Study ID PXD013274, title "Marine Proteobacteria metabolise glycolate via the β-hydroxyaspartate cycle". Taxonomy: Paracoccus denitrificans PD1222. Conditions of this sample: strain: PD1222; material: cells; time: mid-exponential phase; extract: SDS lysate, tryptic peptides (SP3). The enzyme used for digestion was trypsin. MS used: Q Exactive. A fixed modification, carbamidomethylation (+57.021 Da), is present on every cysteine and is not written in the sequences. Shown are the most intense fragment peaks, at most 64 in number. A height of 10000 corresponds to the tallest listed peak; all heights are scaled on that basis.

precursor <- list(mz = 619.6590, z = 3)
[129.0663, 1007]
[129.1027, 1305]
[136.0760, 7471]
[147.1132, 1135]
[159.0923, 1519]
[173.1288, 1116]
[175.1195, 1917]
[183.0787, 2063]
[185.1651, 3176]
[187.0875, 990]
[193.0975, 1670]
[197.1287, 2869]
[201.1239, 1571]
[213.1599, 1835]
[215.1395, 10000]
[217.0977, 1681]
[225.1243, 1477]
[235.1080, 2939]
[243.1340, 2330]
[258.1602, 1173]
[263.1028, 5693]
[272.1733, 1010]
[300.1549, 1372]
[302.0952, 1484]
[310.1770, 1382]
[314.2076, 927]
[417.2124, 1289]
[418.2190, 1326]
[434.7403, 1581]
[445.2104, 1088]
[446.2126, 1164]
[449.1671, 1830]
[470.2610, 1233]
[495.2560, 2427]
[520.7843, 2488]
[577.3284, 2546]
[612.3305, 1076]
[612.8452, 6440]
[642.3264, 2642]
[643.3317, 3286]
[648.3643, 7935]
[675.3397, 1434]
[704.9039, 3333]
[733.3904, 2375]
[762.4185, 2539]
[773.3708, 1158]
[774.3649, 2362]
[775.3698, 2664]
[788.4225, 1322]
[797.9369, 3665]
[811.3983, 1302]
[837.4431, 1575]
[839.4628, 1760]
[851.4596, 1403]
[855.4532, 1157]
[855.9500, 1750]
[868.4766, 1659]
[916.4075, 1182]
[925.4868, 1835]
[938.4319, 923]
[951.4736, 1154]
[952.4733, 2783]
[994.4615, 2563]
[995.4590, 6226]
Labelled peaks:
- y13++, 648.3643
- y12++, 612.8452
- b2+, 263.1028
- y16++, 797.9369
- y14++, 704.9039
- a2+, 235.1080
- y11++, 577.3284
- y15++, 762.4185
- y10++, 520.7843
- y1+, 175.1195
- b4+, 449.1671
- y17++ isotope, 855.9500
- y8+, 868.4766
- y8++, 434.7403
- y9++, 470.2610
- y4++, 258.1602
- y17++, 855.4532
- y2+, 272.1733
Peptide: FDADLAALTAPAGQSRPR
ID confidence: 99%
Mods: none
Precursor mass error: +0.6 ppm
Intensity explained: 34%
Organism: Paracoccus denitrificans
Measured neutral mass: 1855.955 Da
Residues the ladder does not order: P11-Q14, S15-R16
Apparently also in the isolation window: EIGYMFGQYK (2+, m/z 618.29): y1+ 147.1132, b2+ 243.1340, b3+ 300.1549, y2+ 310.1770, y4+ 495.2560, y5+ 642.3264, y6+ 773.3708